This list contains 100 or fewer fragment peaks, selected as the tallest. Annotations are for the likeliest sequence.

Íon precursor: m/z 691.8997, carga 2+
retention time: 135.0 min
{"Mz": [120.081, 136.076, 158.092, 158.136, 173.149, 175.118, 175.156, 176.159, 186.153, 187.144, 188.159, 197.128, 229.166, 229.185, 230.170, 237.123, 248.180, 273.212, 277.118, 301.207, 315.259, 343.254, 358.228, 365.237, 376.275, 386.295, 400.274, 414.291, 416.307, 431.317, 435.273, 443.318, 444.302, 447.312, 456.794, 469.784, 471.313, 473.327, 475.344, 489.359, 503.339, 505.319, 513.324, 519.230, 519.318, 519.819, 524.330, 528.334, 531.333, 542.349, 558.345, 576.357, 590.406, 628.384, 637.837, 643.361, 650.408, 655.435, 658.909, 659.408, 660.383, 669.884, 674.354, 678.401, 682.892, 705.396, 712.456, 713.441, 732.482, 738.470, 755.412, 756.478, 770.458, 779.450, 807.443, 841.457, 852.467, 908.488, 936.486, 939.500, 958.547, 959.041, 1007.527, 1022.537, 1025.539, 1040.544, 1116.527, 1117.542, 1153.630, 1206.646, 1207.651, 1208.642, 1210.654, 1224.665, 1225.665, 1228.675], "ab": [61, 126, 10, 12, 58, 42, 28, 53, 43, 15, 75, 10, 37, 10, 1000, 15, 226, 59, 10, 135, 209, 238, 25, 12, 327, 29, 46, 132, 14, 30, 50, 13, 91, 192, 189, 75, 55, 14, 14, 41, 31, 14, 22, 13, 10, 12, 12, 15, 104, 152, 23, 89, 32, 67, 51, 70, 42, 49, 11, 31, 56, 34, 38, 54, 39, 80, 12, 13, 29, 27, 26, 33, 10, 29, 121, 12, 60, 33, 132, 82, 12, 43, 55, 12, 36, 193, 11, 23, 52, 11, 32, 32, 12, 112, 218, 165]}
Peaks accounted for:
- y_1, 376.275
- y_2, 447.312
- y_3, 576.357
- y_4, 705.396
- y_5, 852.467
- y_6, 939.500
- y_7, 1040.544
- b_1, 343.254
- b_2, 444.302
- b_3, 531.333
- b_4, 678.401
- b_5, 807.443
- b_6, 936.486
- b_7, 1007.527
- y_3-H2O, 558.345
- y_7-H2O, 1022.537
- b_3-H2O, 513.324
- a_1, 315.259
- a_2, 416.307
- a_3, 503.339
- a_4, 650.408
- a_5, 779.450
- a_6, 908.488
- precursor-H2O++, 682.892
- Imm-F, 120.081
- whole tag, 230.170
Proposed peptides:
1) (+229.16)-ITSFEEAK(+229.16), probability 99%
Modified residues: a TMT 6/10/11-plex tag on the N-terminus and a TMT 6/10/11-plex tag on K8
Chemical formula: C57[13C]8H105N11[15N]2O19
Precursor error: -0.7 ppm
Matched intensity: 50%
Backbone bonds with an ion: 7 of 7
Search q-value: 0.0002
Protein match: Protein phosphatase 3 catalytic subunit alpha (PPP3CA, Q08209)
Precursor neutral mass: 1381.785 Da

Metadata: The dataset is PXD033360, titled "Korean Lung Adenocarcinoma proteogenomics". Derived from Homo sapiens. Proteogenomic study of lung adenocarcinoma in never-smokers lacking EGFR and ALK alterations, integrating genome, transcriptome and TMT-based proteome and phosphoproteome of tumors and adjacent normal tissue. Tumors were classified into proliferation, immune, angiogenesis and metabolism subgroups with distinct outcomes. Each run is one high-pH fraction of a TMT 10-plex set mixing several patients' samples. Sample conditions: material: lung tissue; clinical group: never-smoker lung adenocarcinoma without EGFR or ALK alteration; extract: tryptic peptides, high-pH reversed-phase fraction, global proteome; fraction: 19. Digestion: trypsin. Run on Q Exactive, fragmented with HCD.